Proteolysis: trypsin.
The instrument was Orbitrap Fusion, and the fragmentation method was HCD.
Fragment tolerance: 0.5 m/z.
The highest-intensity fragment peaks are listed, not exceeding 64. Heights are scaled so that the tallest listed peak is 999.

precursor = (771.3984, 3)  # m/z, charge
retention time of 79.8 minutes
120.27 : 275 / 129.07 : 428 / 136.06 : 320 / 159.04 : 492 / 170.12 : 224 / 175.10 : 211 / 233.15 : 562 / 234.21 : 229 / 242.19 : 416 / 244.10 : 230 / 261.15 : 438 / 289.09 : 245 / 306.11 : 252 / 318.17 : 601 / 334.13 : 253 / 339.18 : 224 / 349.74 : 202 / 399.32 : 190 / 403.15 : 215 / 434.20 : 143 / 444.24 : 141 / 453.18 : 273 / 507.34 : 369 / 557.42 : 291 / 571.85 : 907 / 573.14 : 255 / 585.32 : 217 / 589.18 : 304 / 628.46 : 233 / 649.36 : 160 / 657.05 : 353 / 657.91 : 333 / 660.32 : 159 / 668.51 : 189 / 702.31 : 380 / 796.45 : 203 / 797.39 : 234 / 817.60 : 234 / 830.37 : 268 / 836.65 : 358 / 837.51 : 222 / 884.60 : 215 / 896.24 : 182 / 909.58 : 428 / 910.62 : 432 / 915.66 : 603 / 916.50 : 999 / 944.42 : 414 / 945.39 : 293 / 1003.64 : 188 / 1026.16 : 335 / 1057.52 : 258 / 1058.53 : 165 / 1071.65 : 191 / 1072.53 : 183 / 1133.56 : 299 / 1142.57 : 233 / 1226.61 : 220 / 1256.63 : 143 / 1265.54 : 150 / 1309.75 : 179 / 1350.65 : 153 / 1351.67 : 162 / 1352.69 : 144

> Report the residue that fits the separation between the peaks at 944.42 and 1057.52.
The gap equals 113.10 and corresponds to leucine or isoleucine (L/I), which has a residue mass of 113.08.

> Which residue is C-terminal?
Arginine [R].

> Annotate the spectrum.
- 120.27: imm F
- 175.10: y(1)
- 244.10: b(2)
- 349.74: b(6)(2+)
- 399.32: b(7)(2+)
- 403.15: y(3)
- 507.34: b(9)(2+)
- 571.85: b(10)(2+)
- 585.32: b(5)
- 589.18: y(5)
- 628.46: b(11)(2+)
- 702.31: y(6)
- 797.39: b(7)
- 830.37: y(7)
- 944.42: y(8)
- 945.39: y(8) 13C
- 1057.52: y(9)
- 1058.53: y(9) 13C
- 1142.57: b(10)
- 1350.65: b(12)-H2O

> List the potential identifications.
SRGFHLVTDEILNQLADMPR, probability 99%

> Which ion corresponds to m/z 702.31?
mz=702.31; ion=y(6); description=the last 6 residues (LADMPR), charge 1+

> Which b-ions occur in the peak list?
b2, b5, b6, b7, b9, b10 and b11.

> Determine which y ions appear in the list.
y1, y3, y5, y6, y7, y8 and y9.

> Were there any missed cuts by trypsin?
Total missed: 1 (after R2).